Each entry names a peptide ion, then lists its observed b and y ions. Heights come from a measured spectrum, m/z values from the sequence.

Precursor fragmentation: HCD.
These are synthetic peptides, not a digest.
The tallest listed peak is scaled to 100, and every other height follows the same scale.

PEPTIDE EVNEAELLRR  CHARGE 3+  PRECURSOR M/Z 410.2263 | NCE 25
166.114|0.2% (y2++)
175.119|1.9% (y1)
222.656|0.9% (y3++)
229.118|1.9% (b2)
279.198|4.1% (y4++)
331.220|0.2% (y2)
343.719|7.8% (y5++)
379.238|33.5% (y6++)
443.759|24.8% (y7++)
500.780|100.0% (y8++)
550.315|5.1% (y9++)
557.388|0.5% (y4)
686.431|0.2% (y5)
757.468|0.3% (y6)

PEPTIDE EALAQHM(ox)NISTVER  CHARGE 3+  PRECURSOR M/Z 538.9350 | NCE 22
175.119|4.4% (y1)
201.087|12.8% (b2)
252.642|2.4% (y4++)
296.158|20.1% (y5++)
304.162|3.4% (y2)
314.171|2.9% (b3)
352.701|1.6% (y6++)
385.208|4.8% (b4)
403.230|8.0% (y3)
456.206|3.9% (b8++)
483.240|1.4% (y8++)
504.278|23.3% (y4)
512.748|9.1% (b9++)
551.769|13.4% (y9++)
556.264|2.2% (b10++)
591.310|100.0% (y5)
606.788|8.9% (b11++)
615.798|13.8% (y10++)
651.317|38.1% (y11++)
704.394|2.9% (y6)
707.859|26.6% (y12++)
743.378|3.2% (y13++)
911.404|1.7% (b8)

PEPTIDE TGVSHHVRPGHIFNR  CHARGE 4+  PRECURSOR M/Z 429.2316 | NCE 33
159.076|13.4% (b2)
175.119|16.4% (y1)
275.161|3.0% (y4++)
289.162|4.5% (y2)
389.204|15.3% (b11+++)
411.564|12.7% (y10+++)
436.230|27.5% (y3)
457.250|52.3% (y11+++)
486.260|68.7% (y12+++)
486.262|68.7% (b9++)
498.778|10.0% (y8++)
519.283|28.7% (y13+++)
538.290|68.9% (y14+++)
548.312|35.8% (y9++)
549.314|22.2% (y4)
583.302|13.1% (b11++)
616.842|100.0% (y10++)
685.371|16.3% (y11++)
728.887|17.9% (y12++)
840.448|5.7% (y7)

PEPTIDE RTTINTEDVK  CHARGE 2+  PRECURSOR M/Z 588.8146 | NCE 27
147.113|25.5% (y1)
246.181|71.4% (y2)
258.156|1.0% (b2)
344.193|1.4% (b6++)
359.204|0.8% (b3)
361.208|6.4% (y3)
408.714|0.7% (b7++)
466.228|4.0% (b8++)
472.288|4.0% (b4)
490.251|1.1% (y4)
586.331|4.4% (b5)
591.298|1.2% (y5)
687.378|3.4% (b6)
705.341|1.4% (y6)
816.421|8.9% (b7)
818.425|0.6% (y7)
931.448|100.0% (b8)
1020.521|1.7% (y9)
1030.516|23.0% (b9)